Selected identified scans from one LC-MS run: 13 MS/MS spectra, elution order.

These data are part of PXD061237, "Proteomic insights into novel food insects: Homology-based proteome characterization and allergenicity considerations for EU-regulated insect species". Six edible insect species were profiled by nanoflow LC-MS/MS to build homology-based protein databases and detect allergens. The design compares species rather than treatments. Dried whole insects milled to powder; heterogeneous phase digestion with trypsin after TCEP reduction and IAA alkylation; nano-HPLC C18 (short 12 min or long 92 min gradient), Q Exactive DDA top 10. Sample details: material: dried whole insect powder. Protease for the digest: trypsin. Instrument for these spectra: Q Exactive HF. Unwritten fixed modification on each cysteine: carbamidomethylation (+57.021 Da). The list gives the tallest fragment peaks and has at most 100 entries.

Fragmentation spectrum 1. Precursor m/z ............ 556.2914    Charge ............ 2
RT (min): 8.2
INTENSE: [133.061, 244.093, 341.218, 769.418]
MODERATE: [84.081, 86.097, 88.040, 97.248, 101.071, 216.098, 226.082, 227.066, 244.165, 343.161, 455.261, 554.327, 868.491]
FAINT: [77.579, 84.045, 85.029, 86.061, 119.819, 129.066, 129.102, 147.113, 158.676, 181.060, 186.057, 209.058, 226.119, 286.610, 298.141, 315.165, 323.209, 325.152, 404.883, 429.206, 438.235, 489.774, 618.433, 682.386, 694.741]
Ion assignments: [(147.113, "y1"), (244.165, "y2"), (341.218, "y3"), (455.261, "y4"), (554.327, "y5"), (682.386, "y6"), (769.418, "y7"), (868.491, "y8"), (244.093, "b2"), (343.161, "b3"), (129.102, "y1-H2O"), (323.209, "y3-H2O"), (438.235, "y4-NH3"), (489.774, "y9-H2O^2+"), (226.082, "b2-H2O"), (227.066, "b2-NH3"), (325.152, "b3-H2O"), (88.040, "a1"), (216.098, "a2"), (315.165, "a3"), (429.206, "int SQVN"), (84.045, "Q-NH3 immonium"), (84.081, "K-NH3 immonium"), (101.071, "Q immonium")]
First choice: DQVSQVNPPK (confident)

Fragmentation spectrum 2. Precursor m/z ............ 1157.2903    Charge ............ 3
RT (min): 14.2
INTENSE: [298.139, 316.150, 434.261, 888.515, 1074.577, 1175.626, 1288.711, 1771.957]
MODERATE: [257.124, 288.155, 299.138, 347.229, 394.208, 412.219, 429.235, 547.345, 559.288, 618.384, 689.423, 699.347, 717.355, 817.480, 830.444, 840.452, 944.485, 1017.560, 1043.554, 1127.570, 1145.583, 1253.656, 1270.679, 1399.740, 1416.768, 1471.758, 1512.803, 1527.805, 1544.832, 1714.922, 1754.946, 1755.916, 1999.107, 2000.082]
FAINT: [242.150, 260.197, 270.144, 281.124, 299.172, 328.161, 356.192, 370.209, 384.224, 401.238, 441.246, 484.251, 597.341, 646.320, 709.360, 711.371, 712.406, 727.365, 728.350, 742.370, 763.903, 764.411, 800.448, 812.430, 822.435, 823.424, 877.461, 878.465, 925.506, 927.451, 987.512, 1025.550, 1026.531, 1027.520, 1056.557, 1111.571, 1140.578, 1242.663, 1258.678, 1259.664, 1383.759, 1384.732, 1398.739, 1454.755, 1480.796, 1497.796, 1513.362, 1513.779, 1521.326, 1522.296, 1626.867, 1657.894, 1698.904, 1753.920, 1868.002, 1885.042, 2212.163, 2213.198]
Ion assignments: [(260.197, "y2"), (347.229, "y3"), (434.261, "y4"), (547.345, "y5"), (618.384, "y6"), (689.423, "y7"), (817.480, "y8"), (888.515, "y9"), (1017.560, "y10"), (1074.577, "y11"), (1175.626, "y12"), (1288.711, "y13"), (1416.768, "y14"), (1544.832, "y15"), (1657.894, "y16"), (1714.922, "y17"), (1771.957, "y18"), (1885.042, "y19"), (1999.107, "y20"), (2212.163, "y22"), (1521.326, "y30^2+"), (316.150, "b3"), (429.235, "b4"), (727.365, "b7"), (840.452, "b8"), (987.512, "b9"), (1145.583, "b11"), (1258.678, "b12"), (1698.904, "b16"), (1755.916, "b17"), (800.448, "y8-NH3"), (1398.739, "y14-H2O"), (1399.740, "y14-NH3"), (1527.805, "y15-NH3"), (763.903, "y15-H2O^2+"), (764.411, "y15-NH3^2+"), (1753.920, "y18-H2O"), (1754.946, "y18-NH3"), (1868.002, "y19-NH3"), (1512.803, "y30-NH3^2+"), (298.139, "b3-H2O"), (709.360, "b7-H2O"), (822.435, "b8-H2O"), (823.424, "b8-NH3"), (1127.570, "b11-H2O"), (1454.755, "b14-NH3"), (288.155, "a3"), (401.238, "a4"), (242.150, "int LQ"), (257.124, "int QQ"), (281.124, "int PNS-H2O"), (299.138, "int PNS"), (299.172, "int ALN"), (328.161, "int NVN"), (356.192, "int GGLQ"), (370.209, "int LQQ"), (384.224, "int VNIG"), (412.219, "int IPNS"), (441.246, "int LNVN"), (559.288, "int PNSLF"), (646.320, "int PNSLFS")]
First choice: DSIIPNSLFSALNVNIGGLQQLTGEAQAALSSIK (confident)

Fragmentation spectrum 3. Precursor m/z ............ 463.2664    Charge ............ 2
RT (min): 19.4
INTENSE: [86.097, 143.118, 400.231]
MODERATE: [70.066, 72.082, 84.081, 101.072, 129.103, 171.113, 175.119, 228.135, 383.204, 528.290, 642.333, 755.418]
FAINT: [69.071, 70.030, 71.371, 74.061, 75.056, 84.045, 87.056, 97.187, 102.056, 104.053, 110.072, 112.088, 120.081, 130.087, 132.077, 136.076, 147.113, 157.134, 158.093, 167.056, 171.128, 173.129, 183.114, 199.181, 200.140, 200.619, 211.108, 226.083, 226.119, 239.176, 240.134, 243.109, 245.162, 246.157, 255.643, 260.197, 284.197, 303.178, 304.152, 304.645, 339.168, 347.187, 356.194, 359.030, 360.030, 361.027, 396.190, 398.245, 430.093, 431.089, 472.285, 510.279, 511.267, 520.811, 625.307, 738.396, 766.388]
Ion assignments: [(175.119, "y1"), (303.178, "y2"), (400.231, "y3"), (528.290, "y5"), (642.333, "y6"), (755.418, "y7"), (171.113, "b2"), (284.197, "b3"), (398.245, "b4"), (158.093, "y1-NH3"), (383.204, "y3-NH3"), (511.267, "y5-NH3"), (625.307, "y6-NH3"), (738.396, "y7-NH3"), (143.118, "a2"), (200.140, "int LN-CO"), (226.119, "int PQ"), (228.135, "int LN"), (243.109, "int NAG"), (356.194, "int LNAG"), (70.066, "P immonium"), (84.045, "Q-NH3 immonium"), (86.097, "L/I immonium"), (87.056, "N immonium"), (101.072, "Q immonium"), (112.088, "R-NH3 immonium")]
First choice: GLLNAGPQR (confident)

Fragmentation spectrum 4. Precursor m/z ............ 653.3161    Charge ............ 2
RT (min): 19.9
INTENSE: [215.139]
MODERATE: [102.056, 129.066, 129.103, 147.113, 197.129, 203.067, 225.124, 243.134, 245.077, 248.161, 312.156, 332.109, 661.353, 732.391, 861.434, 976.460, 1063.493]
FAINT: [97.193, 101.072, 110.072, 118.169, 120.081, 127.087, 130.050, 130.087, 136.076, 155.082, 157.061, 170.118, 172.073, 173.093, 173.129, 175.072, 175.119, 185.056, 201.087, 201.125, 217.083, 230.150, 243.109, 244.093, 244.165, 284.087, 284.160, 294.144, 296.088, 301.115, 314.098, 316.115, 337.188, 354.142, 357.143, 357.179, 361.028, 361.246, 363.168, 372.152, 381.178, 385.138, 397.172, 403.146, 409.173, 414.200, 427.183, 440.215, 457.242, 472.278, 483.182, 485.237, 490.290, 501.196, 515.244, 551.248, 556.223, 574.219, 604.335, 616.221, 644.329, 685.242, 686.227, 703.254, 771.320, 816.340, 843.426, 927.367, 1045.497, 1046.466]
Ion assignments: [(147.113, "y1"), (248.161, "y2"), (361.246, "y3"), (490.290, "y4"), (604.335, "y5"), (661.353, "y6"), (732.391, "y7"), (861.434, "y8"), (976.460, "y9"), (1063.493, "y10"), (243.134, "b2"), (816.340, "b8"), (129.103, "y1-H2O"), (130.087, "y1-NH3"), (230.150, "y2-H2O"), (472.278, "y4-H2O"), (644.329, "y6-NH3"), (843.426, "y8-H2O"), (1046.466, "y10-NH3"), (225.124, "b2-H2O"), (312.156, "b3-H2O"), (427.183, "b4-H2O"), (556.223, "b5-H2O"), (927.367, "b9-H2O"), (102.056, "a1"), (215.139, "a2"), (101.072, "int AG-CO"), (129.066, "int AG"), (172.073, "int GN"), (173.093, "int EA-CO"), (173.129, "int IS-CO"), (175.072, "int SD-CO"), (185.056, "int SD-H2O"), (201.087, "int EA"), (201.125, "int IS"), (203.067, "int SD"), (217.083, "int DE-CO"), (243.109, "int AGN"), (244.093, "int NE"), (245.077, "int DE"), (301.115, "int GNE"), (314.098, "int SDE-H2O"), (316.115, "int DEA"), (332.109, "int SDE"), (357.179, "int NEI"), (372.152, "int EAGN"), (403.146, "int SDEA"), (414.200, "int GNEI")]
First choice: EISDEAGNEITK (confident)

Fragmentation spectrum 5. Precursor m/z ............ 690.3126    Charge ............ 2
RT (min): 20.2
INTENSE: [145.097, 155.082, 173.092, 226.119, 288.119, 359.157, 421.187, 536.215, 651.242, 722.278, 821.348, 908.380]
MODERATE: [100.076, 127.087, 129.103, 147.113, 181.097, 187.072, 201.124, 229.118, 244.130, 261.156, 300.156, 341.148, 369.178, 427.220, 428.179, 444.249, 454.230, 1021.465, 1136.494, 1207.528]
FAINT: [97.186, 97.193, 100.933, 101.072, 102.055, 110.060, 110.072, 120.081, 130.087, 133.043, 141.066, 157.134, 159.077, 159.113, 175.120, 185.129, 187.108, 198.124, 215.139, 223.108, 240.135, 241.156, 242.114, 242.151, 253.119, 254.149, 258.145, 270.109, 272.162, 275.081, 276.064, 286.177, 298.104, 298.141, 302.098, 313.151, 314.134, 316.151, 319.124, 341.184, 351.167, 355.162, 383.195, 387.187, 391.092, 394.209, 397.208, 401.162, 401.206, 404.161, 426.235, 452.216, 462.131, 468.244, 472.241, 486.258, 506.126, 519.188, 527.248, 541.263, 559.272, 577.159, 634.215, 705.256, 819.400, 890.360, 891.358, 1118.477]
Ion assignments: [(147.113, "y1"), (261.156, "y2"), (421.187, "y3"), (536.215, "y4"), (651.242, "y5"), (722.278, "y6"), (821.348, "y7"), (908.380, "y8"), (1021.465, "y9"), (1136.494, "y10"), (1207.528, "y11"), (173.092, "b2"), (244.130, "b3"), (359.157, "b4"), (472.241, "b5"), (559.272, "b6"), (129.103, "y1-H2O"), (130.087, "y1-NH3"), (404.161, "y3-NH3"), (519.188, "y4-NH3"), (634.215, "y5-NH3"), (705.256, "y6-NH3"), (891.358, "y8-NH3"), (1118.477, "y10-H2O"), (155.082, "b2-H2O"), (226.119, "b3-H2O"), (341.148, "b4-H2O"), (454.230, "b5-H2O"), (541.263, "b6-H2O"), (145.097, "a2"), (444.249, "a5"), (159.077, "int AD-CO"), (159.113, "int SV-CO"), (187.072, "int AD"), (187.108, "int SV"), (201.124, "int LS"), (229.118, "int DL"), (240.135, "int SVA-H2O"), (258.145, "int SVA"), (270.109, "int TAD-H2O"), (275.081, "int CN"), (276.064, "int DC"), (288.119, "int TAD"), (298.141, "int DLS-H2O"), (300.156, "int ADL"), (302.098, "int ADD"), (316.151, "int DLS"), (387.187, "int ADLS"), (391.092, "int DDC"), (401.206, "int TADL"), (462.131, "int ADDC"), (133.043, "C(cam) immonium")]
First choice: ATADLSVADDCNK (confident)

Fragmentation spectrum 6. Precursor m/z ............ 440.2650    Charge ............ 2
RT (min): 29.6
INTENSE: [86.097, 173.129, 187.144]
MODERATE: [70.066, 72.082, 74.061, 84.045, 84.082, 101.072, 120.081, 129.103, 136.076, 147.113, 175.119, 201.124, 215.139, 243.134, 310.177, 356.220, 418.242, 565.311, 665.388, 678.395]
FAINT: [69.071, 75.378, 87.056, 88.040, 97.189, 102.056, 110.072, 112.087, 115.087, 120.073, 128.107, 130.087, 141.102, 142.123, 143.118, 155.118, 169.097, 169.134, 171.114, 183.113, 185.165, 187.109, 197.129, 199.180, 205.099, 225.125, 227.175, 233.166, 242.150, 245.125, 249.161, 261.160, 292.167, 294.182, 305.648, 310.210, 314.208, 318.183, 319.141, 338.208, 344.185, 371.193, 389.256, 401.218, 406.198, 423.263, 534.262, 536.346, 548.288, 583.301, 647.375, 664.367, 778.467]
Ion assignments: [(147.113, "y1"), (310.177, "y2"), (423.263, "y3"), (536.346, "y4"), (665.388, "y5"), (778.467, "y6"), (215.139, "b2"), (344.185, "b3"), (129.103, "y1-H2O"), (130.087, "y1-NH3"), (292.167, "y2-H2O"), (647.375, "y5-H2O"), (197.129, "b2-H2O"), (74.061, "a1"), (187.144, "a2"), (199.180, "int IL-CO"), (225.125, "int IE-H2O"), (227.175, "int IL"), (243.134, "int IE"), (338.208, "int IEI-H2O"), (356.220, "int IEI"), (84.045, "E-H2O immonium"), (84.082, "K-NH3 immonium"), (86.097, "L/I immonium"), (102.056, "E immonium"), (136.076, "Y immonium")]
First choice: TIEILYK (confident)

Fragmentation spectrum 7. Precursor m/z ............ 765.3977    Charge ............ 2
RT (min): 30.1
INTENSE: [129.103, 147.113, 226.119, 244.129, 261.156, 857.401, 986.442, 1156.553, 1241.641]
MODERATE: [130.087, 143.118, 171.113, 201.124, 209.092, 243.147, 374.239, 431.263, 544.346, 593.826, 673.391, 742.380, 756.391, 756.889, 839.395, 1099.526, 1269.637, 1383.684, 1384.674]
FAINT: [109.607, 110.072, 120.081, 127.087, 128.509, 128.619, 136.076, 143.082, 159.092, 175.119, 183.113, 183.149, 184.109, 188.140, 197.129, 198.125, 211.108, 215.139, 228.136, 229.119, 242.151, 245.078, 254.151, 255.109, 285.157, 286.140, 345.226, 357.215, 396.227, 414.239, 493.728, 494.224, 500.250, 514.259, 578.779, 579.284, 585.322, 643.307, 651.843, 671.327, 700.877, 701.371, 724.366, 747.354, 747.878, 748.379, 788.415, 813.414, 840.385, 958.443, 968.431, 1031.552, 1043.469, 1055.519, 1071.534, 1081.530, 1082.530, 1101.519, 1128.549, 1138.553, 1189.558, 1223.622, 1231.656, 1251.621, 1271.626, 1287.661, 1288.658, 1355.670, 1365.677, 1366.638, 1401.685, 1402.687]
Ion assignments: [(147.113, "y1"), (261.156, "y2"), (374.239, "y3"), (431.263, "y4"), (544.346, "y5"), (673.391, "y6"), (788.415, "y7"), (593.826, "y10^2+"), (700.877, "y12^2+"), (229.119, "b2"), (500.250, "b4"), (742.380, "b6"), (857.401, "b7"), (986.442, "b8"), (493.728, "b8^2+"), (1099.526, "b9"), (1156.553, "b10"), (578.779, "b10^2+"), (1269.637, "b11"), (1383.684, "b12"), (129.103, "y1-H2O"), (130.087, "y1-NH3"), (243.147, "y2-H2O"), (244.129, "y2-NH3"), (357.215, "y3-NH3"), (414.239, "y4-NH3"), (211.108, "b2-H2O"), (724.366, "b6-H2O"), (839.395, "b7-H2O"), (840.385, "b7-NH3"), (968.431, "b8-H2O"), (1081.530, "b9-H2O"), (1138.553, "b10-H2O"), (1251.621, "b11-H2O"), (1365.677, "b12-H2O"), (1366.638, "b12-NH3"), (201.124, "a2"), (1071.534, "a9"), (1241.641, "a11"), (756.391, "precursor-H2O^2+"), (756.889, "precursor-NH3^2+"), (143.118, "int LG-CO"), (171.113, "int LG"), (228.136, "int IN"), (245.078, "int ED"), (285.157, "int GIN"), (579.284, "b10^2+ iso1"), (1082.530, "b9-H2O iso1")]
First choice: EVDRLEDELGINK (confident)

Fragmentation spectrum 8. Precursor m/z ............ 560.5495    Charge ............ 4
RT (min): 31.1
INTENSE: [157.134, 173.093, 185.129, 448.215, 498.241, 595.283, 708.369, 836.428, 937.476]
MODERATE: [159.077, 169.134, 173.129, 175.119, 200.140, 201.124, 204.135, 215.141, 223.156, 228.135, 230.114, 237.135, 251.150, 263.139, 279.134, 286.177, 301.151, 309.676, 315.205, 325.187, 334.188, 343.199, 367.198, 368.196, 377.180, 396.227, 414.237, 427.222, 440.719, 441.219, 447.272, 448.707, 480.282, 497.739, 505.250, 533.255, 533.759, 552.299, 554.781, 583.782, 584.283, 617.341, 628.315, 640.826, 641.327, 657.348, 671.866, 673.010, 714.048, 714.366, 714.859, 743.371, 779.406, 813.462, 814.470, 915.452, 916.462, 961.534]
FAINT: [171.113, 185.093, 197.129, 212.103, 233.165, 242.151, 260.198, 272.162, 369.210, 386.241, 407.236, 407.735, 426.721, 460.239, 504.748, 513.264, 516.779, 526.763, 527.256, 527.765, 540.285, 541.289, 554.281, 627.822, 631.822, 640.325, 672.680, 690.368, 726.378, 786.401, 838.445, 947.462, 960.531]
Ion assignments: [(204.135, "y2"), (367.198, "y3"), (480.282, "y4"), (617.341, "y5"), (813.462, "y7"), (407.236, "y7^2+"), (960.531, "y8"), (173.093, "b2"), (272.162, "b3"), (915.452, "b9"), (526.763, "b10^2+"), (583.782, "b11^2+"), (640.325, "b12^2+"), (427.222, "b12^3+"), (407.735, "y7^2+ iso1")]
First choice: TAVVDRDSAHNLFPVHIYGK (fairly confident)

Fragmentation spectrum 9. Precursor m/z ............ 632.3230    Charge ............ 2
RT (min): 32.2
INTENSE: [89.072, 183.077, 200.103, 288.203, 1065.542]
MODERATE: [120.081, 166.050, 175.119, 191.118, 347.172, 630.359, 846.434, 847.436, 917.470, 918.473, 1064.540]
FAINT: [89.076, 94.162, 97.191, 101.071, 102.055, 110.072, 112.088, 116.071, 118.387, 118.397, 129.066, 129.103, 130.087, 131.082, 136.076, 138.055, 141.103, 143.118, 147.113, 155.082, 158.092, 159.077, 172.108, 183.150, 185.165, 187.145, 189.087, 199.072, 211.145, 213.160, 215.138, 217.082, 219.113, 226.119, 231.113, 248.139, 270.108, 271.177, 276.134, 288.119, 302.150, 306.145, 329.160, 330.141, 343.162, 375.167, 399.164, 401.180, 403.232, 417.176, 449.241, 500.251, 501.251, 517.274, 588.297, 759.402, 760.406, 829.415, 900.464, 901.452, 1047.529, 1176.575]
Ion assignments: [(175.119, "y1"), (288.203, "y2"), (403.232, "y3"), (517.274, "y4"), (630.359, "y5"), (759.402, "y6"), (846.434, "y7"), (917.470, "y8"), (1064.540, "y9"), (200.103, "b2"), (347.172, "b3"), (158.092, "y1-NH3"), (271.177, "y2-NH3"), (500.251, "y4-NH3"), (829.415, "y7-NH3"), (183.077, "b2-NH3"), (329.160, "b3-H2O"), (401.180, "b4-NH3"), (172.108, "a2"), (131.082, "int AS-CO"), (159.077, "int AS"), (189.087, "int SE-CO"), (191.118, "int FA-CO"), (199.072, "int SE-H2O"), (217.082, "int SE"), (219.113, "int FA"), (248.139, "int QF-CO"), (270.108, "int ASE-H2O"), (276.134, "int QF"), (288.119, "int ASE"), (306.145, "int FAS"), (343.162, "int LND"), (101.071, "Q immonium"), (102.055, "E immonium"), (112.088, "R-NH3 immonium"), (120.081, "F immonium")]
First choice: AQFASELNDLR (confident)

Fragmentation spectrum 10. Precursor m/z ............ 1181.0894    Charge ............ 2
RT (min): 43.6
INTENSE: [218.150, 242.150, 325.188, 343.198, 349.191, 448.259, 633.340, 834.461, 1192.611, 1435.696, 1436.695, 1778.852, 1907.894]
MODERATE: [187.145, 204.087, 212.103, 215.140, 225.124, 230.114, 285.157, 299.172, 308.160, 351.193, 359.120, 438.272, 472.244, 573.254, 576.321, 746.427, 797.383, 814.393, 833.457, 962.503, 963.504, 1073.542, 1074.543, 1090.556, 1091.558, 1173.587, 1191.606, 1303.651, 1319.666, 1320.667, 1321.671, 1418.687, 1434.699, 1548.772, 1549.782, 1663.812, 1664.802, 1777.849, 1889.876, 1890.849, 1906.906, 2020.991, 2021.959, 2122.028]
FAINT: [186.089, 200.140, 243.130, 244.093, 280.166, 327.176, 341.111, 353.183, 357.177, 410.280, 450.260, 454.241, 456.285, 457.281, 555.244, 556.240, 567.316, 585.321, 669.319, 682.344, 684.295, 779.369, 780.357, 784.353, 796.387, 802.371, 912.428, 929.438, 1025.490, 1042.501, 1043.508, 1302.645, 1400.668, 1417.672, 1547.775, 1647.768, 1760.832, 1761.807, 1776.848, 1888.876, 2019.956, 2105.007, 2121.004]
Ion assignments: [(218.150, "y2"), (349.191, "y3"), (448.259, "y4"), (576.321, "y5"), (633.340, "y6"), (746.427, "y7"), (833.457, "y8"), (962.503, "y9"), (1090.556, "y10"), (1191.606, "y11"), (1319.666, "y12"), (1434.699, "y13"), (1547.775, "y14"), (1776.848, "y16"), (242.150, "b2"), (343.198, "b3"), (456.285, "b4"), (585.321, "b5"), (814.393, "b7"), (1042.501, "b9"), (200.140, "y2-H2O"), (1073.542, "y10-NH3"), (1173.587, "y11-H2O"), (1302.645, "y12-NH3"), (1417.672, "y13-NH3"), (1888.876, "y17-NH3"), (225.124, "b2-NH3"), (325.188, "b3-H2O"), (438.272, "b4-H2O"), (567.316, "b5-H2O"), (682.344, "b6-NH3"), (796.387, "b7-H2O"), (1025.490, "b9-NH3"), (186.089, "int GQ"), (187.145, "int TI-CO"), (212.103, "int QT-H2O"), (215.140, "int TI"), (230.114, "int QT"), (244.093, "int EN"), (285.157, "int GQV"), (299.172, "int LGQ"), (341.111, "int END-H2O"), (357.177, "int IEN"), (359.120, "int END"), (472.244, "int QTIE"), (1043.508, "b9 iso1"), (1889.876, "y17-NH3 iso1")]
First choice: IQTIENDLDQTQESLGQVMAK (confident)

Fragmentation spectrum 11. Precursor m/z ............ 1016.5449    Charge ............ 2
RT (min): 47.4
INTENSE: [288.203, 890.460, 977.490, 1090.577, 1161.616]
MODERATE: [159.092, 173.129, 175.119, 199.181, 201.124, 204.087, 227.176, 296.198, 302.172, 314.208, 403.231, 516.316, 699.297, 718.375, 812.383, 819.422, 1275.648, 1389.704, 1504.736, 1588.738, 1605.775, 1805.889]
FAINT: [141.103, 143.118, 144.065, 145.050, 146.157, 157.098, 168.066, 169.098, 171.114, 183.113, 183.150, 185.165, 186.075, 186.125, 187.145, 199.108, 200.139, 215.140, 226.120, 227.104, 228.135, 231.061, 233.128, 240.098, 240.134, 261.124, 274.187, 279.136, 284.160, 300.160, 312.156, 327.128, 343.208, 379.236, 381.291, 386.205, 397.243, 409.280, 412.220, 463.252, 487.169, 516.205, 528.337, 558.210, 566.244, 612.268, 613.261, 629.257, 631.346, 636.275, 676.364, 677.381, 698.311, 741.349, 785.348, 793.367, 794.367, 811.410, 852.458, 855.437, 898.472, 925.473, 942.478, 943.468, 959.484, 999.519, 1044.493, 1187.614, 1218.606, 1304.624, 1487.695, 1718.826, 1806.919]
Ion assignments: [(175.119, "y1"), (288.203, "y2"), (403.231, "y3"), (516.316, "y4"), (631.346, "y5"), (718.375, "y6"), (819.422, "y7"), (890.460, "y8"), (977.490, "y9"), (1090.577, "y10"), (1161.616, "y11"), (1275.648, "y12"), (1389.704, "y13"), (1504.736, "y14"), (1605.775, "y15"), (1805.889, "y17"), (227.176, "b2"), (314.208, "b3"), (528.337, "b5"), (386.205, "y3-NH3"), (959.484, "y9-H2O"), (1487.695, "y14-NH3"), (1588.738, "y15-NH3"), (296.198, "b3-H2O"), (409.280, "b4-H2O"), (925.473, "b9-NH3"), (199.181, "a2"), (173.129, "int LS-CO"), (183.113, "int LS-H2O"), (187.145, "int LT-CO"), (201.124, "int LS"), (215.140, "int LT"), (284.160, "int SLT-H2O"), (302.172, "int SLT")]
First choice: LLSLTDNNALSATSDLDIR (confident)

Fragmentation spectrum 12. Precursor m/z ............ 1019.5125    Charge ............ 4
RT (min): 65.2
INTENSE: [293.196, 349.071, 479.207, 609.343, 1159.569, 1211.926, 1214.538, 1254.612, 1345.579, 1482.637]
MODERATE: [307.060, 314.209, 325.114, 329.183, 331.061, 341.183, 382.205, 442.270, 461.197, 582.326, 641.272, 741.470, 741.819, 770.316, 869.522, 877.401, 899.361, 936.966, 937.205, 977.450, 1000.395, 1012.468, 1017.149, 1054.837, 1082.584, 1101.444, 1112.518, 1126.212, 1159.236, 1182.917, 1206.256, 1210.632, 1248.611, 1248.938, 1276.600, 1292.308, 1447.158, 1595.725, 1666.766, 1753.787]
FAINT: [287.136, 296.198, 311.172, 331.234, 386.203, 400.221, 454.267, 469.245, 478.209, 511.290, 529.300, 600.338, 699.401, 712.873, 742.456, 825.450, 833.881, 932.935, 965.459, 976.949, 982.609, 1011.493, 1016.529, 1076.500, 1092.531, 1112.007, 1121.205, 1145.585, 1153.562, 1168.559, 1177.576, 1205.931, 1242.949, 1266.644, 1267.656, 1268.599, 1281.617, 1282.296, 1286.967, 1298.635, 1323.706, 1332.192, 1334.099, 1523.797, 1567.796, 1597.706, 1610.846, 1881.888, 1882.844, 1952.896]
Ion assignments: [(478.209, "y4"), (641.272, "y5"), (770.316, "y6"), (899.361, "y7"), (1214.538, "y10"), (1345.579, "y11"), (1482.637, "y12"), (741.819, "y12^2+"), (1595.725, "y13"), (1666.766, "y14"), (833.881, "y14^2+"), (1753.787, "y15"), (877.401, "y15^2+"), (1952.896, "y17"), (976.949, "y17^2+"), (1012.468, "y18^2+"), (1076.500, "y19^2+"), (1112.007, "y20^2+"), (1168.559, "y21^2+"), (1276.600, "y23^2+"), (1334.099, "y24^2+"), (1447.158, "y26^2+"), (1017.149, "y27^3+"), (1054.837, "y28^3+"), (1092.531, "y29^3+"), (1126.212, "y30^3+"), (1159.236, "y31^3+"), (1182.917, "y32^3+"), (1211.926, "y33^3+"), (1254.612, "y34^3+"), (1292.308, "y35^3+"), (314.209, "b3"), (442.270, "b4"), (529.300, "b5"), (600.338, "b6"), (699.401, "b7"), (1145.585, "b32^3+"), (296.198, "b3-H2O"), (511.290, "b5-H2O"), (582.326, "b6-H2O"), (287.136, "int QSA"), (311.172, "int IQS-H2O"), (329.183, "int IQS"), (386.203, "int QSAV"), (400.221, "int IQSA"), (977.450, "y17^2+ iso1"), (1112.518, "y20^2+ iso1"), (1159.569, "y31^3+ iso1")]
First choice: SIIQSAVTLLRPEDSELAQAAQSAIHMLTTEEYGMDR (confident)

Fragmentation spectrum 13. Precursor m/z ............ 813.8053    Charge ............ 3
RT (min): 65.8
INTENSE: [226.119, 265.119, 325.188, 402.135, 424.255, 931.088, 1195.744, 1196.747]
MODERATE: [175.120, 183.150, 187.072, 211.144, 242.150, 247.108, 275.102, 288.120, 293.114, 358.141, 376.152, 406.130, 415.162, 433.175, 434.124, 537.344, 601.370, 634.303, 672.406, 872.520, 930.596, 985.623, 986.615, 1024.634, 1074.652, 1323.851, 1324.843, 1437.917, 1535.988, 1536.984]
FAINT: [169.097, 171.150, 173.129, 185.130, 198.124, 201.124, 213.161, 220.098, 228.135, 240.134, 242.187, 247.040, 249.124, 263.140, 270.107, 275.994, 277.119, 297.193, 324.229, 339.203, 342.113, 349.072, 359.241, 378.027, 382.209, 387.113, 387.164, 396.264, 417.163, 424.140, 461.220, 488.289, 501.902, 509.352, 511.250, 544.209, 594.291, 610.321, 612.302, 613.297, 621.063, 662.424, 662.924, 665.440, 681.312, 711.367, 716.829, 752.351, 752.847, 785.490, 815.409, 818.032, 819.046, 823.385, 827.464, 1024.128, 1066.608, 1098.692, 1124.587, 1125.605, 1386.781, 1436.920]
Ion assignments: [(175.120, "y1"), (359.241, "y3"), (488.289, "y4"), (601.370, "y5"), (672.406, "y6"), (785.490, "y7"), (872.520, "y8"), (1098.692, "y10"), (1195.744, "y11"), (1323.851, "y12"), (662.424, "y12^2+"), (1436.920, "y13"), (1535.988, "y14"), (818.032, "y15^2+"), (930.596, "y17^2+"), (293.114, "b2"), (275.102, "b2-H2O"), (376.152, "b3-H2O"), (433.175, "b4-H2O"), (265.119, "a2"), (270.107, "int TGE-H2O"), (288.120, "int TGE"), (324.229, "int PLI"), (325.188, "int PQV"), (424.255, "int PQVV"), (537.344, "int PQVVL"), (665.440, "int PQVVLK"), (662.924, "y12^2+ iso1"), (1196.747, "y11 iso1"), (1324.843, "y12 iso1"), (1536.984, "y14 iso1")]
First choice: EYTGEPQVVLKPLISLALELAR (confident)